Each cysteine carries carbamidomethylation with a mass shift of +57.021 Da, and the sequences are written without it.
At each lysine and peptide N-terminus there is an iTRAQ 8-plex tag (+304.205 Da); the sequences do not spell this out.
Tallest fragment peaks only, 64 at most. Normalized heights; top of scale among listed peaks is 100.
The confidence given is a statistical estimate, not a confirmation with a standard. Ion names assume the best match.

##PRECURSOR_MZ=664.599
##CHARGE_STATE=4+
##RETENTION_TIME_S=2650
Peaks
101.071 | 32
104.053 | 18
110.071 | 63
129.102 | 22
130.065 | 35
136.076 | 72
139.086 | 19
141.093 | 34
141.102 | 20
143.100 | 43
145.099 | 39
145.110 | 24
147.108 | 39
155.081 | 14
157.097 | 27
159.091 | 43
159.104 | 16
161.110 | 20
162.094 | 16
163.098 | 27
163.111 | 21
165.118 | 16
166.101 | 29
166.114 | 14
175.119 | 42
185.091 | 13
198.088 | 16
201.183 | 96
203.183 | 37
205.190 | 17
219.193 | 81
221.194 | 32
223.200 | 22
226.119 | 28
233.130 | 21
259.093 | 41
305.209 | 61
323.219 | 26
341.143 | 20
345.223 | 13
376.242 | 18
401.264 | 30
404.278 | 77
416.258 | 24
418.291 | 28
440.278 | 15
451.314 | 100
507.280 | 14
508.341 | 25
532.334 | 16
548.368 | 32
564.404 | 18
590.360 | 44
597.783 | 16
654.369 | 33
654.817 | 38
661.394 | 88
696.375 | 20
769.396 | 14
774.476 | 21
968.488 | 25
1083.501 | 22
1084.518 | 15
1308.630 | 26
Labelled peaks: imm Q 101.071 | imm H 110.071 | imm W 159.091 | y1 175.119 | tag ion 305.209 | internal PQD 341.143 | y3 345.223 | b1 404.278 | y4 416.258 | b2 590.360 | y11-NH3^2+ 597.783 | y6 654.369 | y12^2+ 654.817 | b3 661.394 | y7 769.396 | b4 774.476 | y9 968.488 | y10 1083.501 | y12 1308.630
Top candidate: VWAIGTGVTASPQDAQDTHAGIR
ID confidence: 99%
PTMs: only the fixed ones
Formula: C108[13C]7H183N34[15N]O37
Share of listed intensity explained: 35%
Bonds covered: 12 of 22
Observed mass: 2654.367 Da

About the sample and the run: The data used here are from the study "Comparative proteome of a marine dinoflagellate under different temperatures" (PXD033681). Sample source (organism): Prorocentrum donghaiense. Sample details: material: cells; medium: K medium in filtered seawater (30 psu); itraq mix: 19, 22, 25 and 28 °C, two biological replicates each. Digestion: trypsin. The fragmentation method was HCD, and the measurements were made on Q Exactive.